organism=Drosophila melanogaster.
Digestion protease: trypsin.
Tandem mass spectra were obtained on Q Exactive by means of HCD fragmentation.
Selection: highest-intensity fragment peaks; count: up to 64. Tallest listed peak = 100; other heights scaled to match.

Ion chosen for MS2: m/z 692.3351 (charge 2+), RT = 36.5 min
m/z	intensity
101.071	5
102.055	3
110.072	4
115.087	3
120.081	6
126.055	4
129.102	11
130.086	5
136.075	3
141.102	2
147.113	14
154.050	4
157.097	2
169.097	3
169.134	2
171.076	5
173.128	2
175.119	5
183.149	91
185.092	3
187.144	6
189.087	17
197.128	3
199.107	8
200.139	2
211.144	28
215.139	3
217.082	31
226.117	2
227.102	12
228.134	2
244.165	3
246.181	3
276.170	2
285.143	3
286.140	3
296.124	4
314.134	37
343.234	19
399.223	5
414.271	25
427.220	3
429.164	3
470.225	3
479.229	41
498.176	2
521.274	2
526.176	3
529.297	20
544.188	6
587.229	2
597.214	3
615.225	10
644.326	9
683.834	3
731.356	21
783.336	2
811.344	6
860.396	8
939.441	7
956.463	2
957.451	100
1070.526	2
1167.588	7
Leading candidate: SEPIPESN(+0.98)DAPVK (very strong, 99%)
Modifications: deamidation on N8 | Precursor error: -0.6 ppm | Cleavages seen: 11 of 12 | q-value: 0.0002 | Measured neutral mass: 1382.656 Da | Residues whose order the peaks leave open: S1-E2
What each peak is:
y9 957.45
internal PI-CO 183.15
y9(2+) 479.23
b3 314.13
b2 217.08
internal PI 211.14
y4 414.27
y7 731.36
y5 529.30
y3 343.23
a2 189.09
y1 147.11
internal EP 227.10
y1-H2O 129.10
internal PESN(+0.98)DA 615.23
y6 644.33
y8 860.40
internal EP-CO 199.11
y9-H2O 939.44
y11 1167.59
internal PESN(+0.98)D 544.19
a4 399.22
y1-NH3 130.09
b3-H2O 296.12
a3 286.14
b4 427.22
y9-H2O(2+) 470.23
internal PESN(+0.98) 429.16
internal AP 169.10
immonium E 102.06
internal PV 197.13
y2 246.18
y10 1070.53
internal PV-CO 169.13
internal AP-CO 141.10